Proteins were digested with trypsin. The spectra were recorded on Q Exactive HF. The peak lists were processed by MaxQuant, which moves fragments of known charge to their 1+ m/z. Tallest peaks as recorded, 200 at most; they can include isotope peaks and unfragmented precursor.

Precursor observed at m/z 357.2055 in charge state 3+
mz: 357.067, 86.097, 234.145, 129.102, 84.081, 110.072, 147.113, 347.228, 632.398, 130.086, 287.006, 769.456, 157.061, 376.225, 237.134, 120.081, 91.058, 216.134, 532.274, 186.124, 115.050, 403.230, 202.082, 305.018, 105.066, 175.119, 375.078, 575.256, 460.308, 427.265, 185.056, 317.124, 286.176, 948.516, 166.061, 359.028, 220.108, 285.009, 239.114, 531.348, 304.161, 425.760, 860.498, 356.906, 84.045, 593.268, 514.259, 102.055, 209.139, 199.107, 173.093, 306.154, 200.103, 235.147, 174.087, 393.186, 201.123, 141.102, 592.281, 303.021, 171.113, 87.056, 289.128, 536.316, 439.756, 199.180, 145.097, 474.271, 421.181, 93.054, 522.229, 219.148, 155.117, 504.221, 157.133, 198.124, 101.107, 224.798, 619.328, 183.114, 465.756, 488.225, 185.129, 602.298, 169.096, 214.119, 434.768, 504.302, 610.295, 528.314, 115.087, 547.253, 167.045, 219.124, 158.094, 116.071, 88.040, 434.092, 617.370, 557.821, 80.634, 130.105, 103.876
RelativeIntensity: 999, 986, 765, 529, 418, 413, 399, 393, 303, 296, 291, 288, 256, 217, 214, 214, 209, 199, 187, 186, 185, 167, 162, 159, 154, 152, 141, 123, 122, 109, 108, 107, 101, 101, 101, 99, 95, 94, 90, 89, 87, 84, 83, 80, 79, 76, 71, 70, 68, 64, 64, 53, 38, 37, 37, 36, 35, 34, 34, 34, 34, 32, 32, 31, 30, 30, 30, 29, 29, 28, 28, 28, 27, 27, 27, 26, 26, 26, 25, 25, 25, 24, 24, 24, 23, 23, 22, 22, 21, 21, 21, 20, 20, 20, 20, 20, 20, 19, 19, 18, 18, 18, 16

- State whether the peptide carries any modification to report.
  No, none to report.

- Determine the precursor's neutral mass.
  By the relation M = (m/z − 1.00728) × 3, M is 1068.595 Da.

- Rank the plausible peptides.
  SNVHTALLSK
Est. probability: 0.99

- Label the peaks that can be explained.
  84.08 → immonium K-NH3
86.10 → immonium L/I
87.06 → immonium N
101.11 → immonium K
110.07 → immonium H
129.10 → y1-H2O
130.09 → y1-NH3
130.11 → y1-H2O 13C
145.10 → int(TA-CO)
147.11 → y1
157.13 → int(AL-CO)
173.09 → int(TA)
174.09 → a2
183.11 → int(LS-H2O)
185.06 → b2-NH3
185.13 → int(AL)
186.12 → int(NV-CO)
201.12 → int(LS)
202.08 → b2
209.14 → int(VH-CO)
214.12 → int(NV)
216.13 → y2-H2O
234.15 → y2
235.15 → y2 13C
237.13 → int(VH)
239.11 → int(HT)
286.18 → int(TAL)
347.23 → y3
376.23 → y7-H2O^2+
421.18 → b4-NH3
425.76 → y8-H2O^2+
434.77 → y8^2+
460.31 → y4
522.23 → b5-NH3
531.35 → y5
592.28 → b6-H2O
593.27 → b6-NH3
610.30 → b6
632.40 → y6
769.46 → y7

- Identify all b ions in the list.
  b2 and b6.

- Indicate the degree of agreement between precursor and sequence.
  The calculated m/z is 357.2049, so the error is +1.8 ppm.

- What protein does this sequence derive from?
  NAD-specific glutamate dehydrogenase (VDGE_05703, A0A444S7R6), residues 442 to 451; number of other genes with the same peptide: 1.

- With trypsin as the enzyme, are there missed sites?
  Missed cleavages: none.